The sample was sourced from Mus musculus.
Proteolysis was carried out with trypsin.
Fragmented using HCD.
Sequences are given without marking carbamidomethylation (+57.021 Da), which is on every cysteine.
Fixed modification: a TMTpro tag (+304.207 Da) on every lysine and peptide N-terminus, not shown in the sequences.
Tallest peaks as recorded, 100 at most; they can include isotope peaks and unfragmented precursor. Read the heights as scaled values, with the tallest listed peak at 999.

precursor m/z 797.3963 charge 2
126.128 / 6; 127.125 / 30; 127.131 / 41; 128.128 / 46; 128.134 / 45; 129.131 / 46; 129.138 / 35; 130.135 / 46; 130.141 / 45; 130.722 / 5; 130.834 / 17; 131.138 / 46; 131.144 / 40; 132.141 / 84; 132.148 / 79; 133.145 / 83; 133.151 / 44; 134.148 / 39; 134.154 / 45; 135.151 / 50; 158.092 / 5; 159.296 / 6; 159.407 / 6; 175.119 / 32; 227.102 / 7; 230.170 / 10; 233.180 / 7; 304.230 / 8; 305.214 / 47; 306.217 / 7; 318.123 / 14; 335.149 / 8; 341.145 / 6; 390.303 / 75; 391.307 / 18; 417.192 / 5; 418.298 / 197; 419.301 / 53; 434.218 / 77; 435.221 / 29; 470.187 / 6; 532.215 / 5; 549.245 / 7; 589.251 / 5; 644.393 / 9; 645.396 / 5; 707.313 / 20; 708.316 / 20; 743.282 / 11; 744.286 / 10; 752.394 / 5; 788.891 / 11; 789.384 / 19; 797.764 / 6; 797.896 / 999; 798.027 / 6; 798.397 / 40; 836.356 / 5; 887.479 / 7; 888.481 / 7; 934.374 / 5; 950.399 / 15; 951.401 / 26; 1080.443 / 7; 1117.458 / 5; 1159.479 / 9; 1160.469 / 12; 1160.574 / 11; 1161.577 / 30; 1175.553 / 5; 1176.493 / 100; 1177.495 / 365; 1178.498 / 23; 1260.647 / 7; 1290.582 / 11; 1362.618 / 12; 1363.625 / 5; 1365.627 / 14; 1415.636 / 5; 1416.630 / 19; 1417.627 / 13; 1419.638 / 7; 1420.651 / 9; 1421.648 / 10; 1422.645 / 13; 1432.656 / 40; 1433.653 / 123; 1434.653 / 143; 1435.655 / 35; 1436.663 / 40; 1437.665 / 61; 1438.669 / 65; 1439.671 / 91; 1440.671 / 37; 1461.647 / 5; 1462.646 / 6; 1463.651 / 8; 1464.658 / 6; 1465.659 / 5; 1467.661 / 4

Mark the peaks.
* 175.119 = y1
* 335.149 = y2
* 434.218 = y3
* 549.245 = y4
* 707.313 = y6
* 836.356 = y7
* 950.399 = y8
* 1176.493 = y10
* 418.298 = b1
* 644.393 = b3
* 887.479 = b5
* 1160.574 = b8
* 158.092 = y1-NH3
* 318.123 = y2-NH3
* 417.192 = y3-NH3
* 532.215 = y4-NH3
* 390.303 = a1
* 341.145 = PEN internal
* 470.187 = PENE internal
* 305.214 = intact tag
* 126.128 = reporter
* 127.125 = reporter
* 127.131 = reporter
* 128.128 = reporter
* 128.134 = reporter
* 129.131 = reporter
* 129.138 = reporter
* 130.135 = reporter
* 130.141 = reporter
* 131.138 = reporter
* 131.144 = reporter
* 132.141 = reporter
* 132.148 = reporter
* 133.145 = reporter
* 133.151 = reporter
* 134.148 = reporter
* 134.154 = reporter
* 135.151 = reporter
* 306.217 = intact tag iso1
* 391.307 = a1 iso1
* 419.301 = b1 iso1
* 435.221 = y3 iso1
* 645.396 = b3 iso1
* 888.481 = b5 iso1

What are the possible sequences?
IPENESADVCR
Estimated probability: 99%
Other candidates: none in contention

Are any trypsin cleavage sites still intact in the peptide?
Zero.

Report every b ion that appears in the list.
b1, b3, b5 and b8.